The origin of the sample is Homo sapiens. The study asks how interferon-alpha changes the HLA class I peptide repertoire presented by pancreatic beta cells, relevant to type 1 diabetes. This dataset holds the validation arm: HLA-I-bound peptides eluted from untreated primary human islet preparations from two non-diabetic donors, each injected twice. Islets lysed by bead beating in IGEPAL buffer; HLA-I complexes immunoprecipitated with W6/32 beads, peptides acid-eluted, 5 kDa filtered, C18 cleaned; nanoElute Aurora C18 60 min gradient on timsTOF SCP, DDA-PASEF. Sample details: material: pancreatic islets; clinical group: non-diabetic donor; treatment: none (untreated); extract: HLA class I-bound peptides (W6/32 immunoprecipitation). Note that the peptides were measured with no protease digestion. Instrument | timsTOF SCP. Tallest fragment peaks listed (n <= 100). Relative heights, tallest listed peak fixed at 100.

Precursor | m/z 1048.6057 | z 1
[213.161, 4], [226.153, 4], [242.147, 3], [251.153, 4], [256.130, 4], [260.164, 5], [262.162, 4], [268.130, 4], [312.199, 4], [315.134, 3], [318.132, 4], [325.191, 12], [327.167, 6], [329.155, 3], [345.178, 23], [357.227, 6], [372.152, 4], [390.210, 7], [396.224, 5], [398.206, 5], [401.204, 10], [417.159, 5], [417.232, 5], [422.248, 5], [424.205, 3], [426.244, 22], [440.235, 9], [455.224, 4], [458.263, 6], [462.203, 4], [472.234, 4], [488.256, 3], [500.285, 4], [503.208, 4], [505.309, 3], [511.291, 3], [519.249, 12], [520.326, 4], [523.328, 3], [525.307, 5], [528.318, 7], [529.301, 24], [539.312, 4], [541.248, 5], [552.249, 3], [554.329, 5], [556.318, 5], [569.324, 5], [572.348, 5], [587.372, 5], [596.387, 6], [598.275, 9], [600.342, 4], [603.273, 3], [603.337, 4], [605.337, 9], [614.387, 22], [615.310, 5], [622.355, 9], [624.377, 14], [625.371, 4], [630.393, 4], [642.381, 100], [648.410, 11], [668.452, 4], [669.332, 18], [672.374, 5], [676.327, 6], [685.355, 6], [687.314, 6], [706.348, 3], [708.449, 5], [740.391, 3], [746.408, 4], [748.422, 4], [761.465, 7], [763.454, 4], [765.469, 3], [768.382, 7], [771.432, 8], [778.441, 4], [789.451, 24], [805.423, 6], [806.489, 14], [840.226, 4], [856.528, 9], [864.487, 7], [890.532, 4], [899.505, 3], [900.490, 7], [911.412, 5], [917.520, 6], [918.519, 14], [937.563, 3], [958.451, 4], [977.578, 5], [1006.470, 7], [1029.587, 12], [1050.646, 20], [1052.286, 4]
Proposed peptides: {"AITDKIFQI": 0.99}
Precursor mass error: +1.9 ppm
Cleavages seen: 8 of 8
Organism: Homo sapiens
Precursor neutral mass: 1047.598 Da
Peak assignments:
mz,ion
242.147,y(2)-H2O
260.164,y(2)
327.167,internal TDK-H2O
345.178,internal TDK
401.204,b(4)
458.263,internal ITDK
511.291,b(5)-H2O
520.326,y(4)
529.301,b(5)
614.387,a(6)
624.377,b(6)-H2O
625.371,b(6)-NH3
642.381,b(6)
648.410,y(5)
746.408,y(6)-NH3
761.465,a(7)
763.454,y(6)
771.432,b(7)-H2O
789.451,b(7)
864.487,y(7)
899.505,b(8)-H2O
900.490,b(8)-NH3
917.520,b(8)
977.578,y(8)